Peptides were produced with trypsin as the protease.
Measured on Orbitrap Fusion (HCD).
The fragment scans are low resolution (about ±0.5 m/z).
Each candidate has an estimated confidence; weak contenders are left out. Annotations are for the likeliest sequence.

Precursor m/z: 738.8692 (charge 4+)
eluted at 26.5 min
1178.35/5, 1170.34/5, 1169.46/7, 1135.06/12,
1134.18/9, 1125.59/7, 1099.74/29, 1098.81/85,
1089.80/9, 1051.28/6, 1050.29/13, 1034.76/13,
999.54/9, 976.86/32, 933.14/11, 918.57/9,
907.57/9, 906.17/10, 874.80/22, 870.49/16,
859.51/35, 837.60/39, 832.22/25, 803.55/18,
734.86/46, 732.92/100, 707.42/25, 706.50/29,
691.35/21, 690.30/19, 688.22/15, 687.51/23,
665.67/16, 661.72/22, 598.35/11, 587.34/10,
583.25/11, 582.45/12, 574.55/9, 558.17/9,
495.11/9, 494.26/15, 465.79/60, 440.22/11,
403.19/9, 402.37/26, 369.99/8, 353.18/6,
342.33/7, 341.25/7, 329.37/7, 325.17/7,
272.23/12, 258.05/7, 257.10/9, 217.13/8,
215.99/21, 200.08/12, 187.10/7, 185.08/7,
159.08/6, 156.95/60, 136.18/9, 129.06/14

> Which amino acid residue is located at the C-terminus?
Lysine, symbol K.

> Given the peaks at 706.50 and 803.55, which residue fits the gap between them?
Gap of 97.05 observed, consistent with residue mass 97.05 for proline (P).

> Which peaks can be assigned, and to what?
y1-H2O or b3(2+) 129.06 | b2 200.08 | b3 257.10 | b4-NH3 353.18 | b4 369.99 | y7(2+) 402.37 | b5-NH3 440.22 | y9(2+) 494.26 | a7 or y16-H2O(3+) 587.34 | b7-NH3 598.35 | y6 706.50 | y20(3+) 732.92 | y7 803.55 | y15(2+) 832.22 | b19-H2O(2+) 906.17 | y27(3+) 918.57 | y17(2+) 933.14 | y18(2+) 976.86 | y19(2+) 1050.29 | y20(2+) 1098.81 | y21(2+) 1134.18 | y22(2+) 1169.46

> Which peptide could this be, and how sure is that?
QAGLSSAAAPFSSDSPRPTHPSPQSSTRK 0.99